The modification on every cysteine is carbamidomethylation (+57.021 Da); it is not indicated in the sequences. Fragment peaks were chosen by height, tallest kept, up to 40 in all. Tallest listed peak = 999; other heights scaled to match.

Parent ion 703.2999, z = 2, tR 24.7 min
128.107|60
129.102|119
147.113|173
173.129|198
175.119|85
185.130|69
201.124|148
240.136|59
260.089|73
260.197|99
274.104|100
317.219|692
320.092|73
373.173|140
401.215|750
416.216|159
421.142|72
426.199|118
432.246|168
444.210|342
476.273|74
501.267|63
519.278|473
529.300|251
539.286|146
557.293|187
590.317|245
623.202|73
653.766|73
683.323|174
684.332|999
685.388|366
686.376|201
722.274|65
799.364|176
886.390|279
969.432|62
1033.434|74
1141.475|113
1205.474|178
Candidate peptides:
- VTGDM[+15.9949]SDPADPER: confident
Modifications: oxidation on M5
Calculated mass: 1404.5827 Da
Mass error: +1.8 ppm
Matched intensity: 46%
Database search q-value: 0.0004
Species: Danio rerio
Measured neutral mass: 1404.585 Da
Specificity: one end was not made by the enzyme
Order not shown by the fragments: G3-D4, P8-D10, P11-E12
Marked peaks: 173.129 a2; 175.119 y1; 201.124 b2; 240.136 b3-H2O; 274.104 internal TGD; 320.092 internal GDM[+15.9949]; 373.173 b4; 401.215 y3; 421.142 internal TGDM[+15.9949]; 653.766 y12++; 684.332 y6; 722.274 b7; 799.364 y7; 886.390 y8; 969.432 y9-CH4SO; 1033.434 y9; 1141.475 y11-CH4SO; 1205.474 y11

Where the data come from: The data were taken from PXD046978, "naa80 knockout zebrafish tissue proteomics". The sample derives from Danio rerio. Recorded for this sample: material: gut; genotype: wild type. Protease used: trypsin. Note that the data were acquired on Orbitrap Exploris 480 with HCD fragmentation.